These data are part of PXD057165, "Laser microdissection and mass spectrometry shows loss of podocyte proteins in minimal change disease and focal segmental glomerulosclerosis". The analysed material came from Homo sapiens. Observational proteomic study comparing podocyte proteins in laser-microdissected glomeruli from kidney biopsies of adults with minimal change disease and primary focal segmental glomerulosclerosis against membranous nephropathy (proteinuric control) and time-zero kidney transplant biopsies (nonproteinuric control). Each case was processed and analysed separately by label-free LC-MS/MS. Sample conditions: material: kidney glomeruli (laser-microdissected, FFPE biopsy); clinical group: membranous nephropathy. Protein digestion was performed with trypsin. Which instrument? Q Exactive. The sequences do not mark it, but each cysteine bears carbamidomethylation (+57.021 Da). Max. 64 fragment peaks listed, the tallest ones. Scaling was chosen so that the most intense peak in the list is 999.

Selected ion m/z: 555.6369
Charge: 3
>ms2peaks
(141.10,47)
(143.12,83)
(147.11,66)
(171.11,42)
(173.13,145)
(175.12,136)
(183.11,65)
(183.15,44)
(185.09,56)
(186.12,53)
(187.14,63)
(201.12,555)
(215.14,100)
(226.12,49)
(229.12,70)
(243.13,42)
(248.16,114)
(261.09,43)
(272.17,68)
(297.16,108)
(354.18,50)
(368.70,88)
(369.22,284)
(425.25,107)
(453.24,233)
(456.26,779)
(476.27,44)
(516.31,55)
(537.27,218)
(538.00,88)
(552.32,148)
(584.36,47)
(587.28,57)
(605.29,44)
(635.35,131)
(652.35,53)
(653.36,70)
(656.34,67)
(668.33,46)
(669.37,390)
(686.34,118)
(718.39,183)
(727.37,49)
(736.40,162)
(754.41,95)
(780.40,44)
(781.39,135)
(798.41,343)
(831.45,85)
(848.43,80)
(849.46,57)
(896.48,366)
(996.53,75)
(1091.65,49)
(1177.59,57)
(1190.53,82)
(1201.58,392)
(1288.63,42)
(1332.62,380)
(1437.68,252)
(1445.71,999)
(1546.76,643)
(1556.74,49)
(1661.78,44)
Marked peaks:
- 175.12: y1
- 272.17: y2
- 369.22: y3
- 456.26: y4
- 669.37: y6
- 798.41: y7
- 297.16: b3
- 354.18: b4
- 453.24: b5
- 552.32: b6
- 653.36: b7
- 754.41: b8
- 996.53: b10
- 780.40: y7-H2O
- 781.39: y7-NH3
- 635.35: b7-H2O
- 736.40: b8-H2O
- 141.10: a2
- 425.25: a5
Candidate: PAQGVVTTLENVSPPR
Confidence in the match: 0.99
Other possibilities: nothing close
Matched intensity: 35%
Bonds covered: 12 of 15
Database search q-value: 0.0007
Protein's organism: Homo sapiens
Stretches of unproven order: P1-Q3, N11-V12